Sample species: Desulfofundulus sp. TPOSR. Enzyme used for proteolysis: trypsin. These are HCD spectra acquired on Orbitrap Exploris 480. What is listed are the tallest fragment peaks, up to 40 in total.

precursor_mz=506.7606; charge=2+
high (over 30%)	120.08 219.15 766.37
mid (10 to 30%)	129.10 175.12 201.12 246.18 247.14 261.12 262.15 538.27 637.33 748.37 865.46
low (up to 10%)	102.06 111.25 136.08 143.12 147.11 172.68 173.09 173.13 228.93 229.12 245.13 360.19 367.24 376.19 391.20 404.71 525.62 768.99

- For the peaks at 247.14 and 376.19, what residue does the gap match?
  Measured gap 129.05 versus residue mass 129.04: a match to glutamate (E).

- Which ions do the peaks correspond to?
  175.12 (y1 +R), 262.15 (y2 +S), 391.20 (y3 +E), 538.27 (y4 +F), 637.33 (y5 +V), 766.37 (y6 +E), 865.46 (y7 +V), 247.14 (b2 +FV), 376.19 (b3 +E), 245.13 (y2-NH3), 261.12 (y4-NH3++), 748.37 (y6-H2O), 219.15 (a2), 201.12 (VE-CO internal), 229.12 (VE internal), 102.06 (imm(E)), 120.08 (imm(F))

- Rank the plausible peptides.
  FVEVFESR
Match confidence: 99%

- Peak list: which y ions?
  y1, y2, y3, y4, y5, y6 and y7.

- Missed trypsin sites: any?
  No missed sites.

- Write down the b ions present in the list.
  b2 and b3.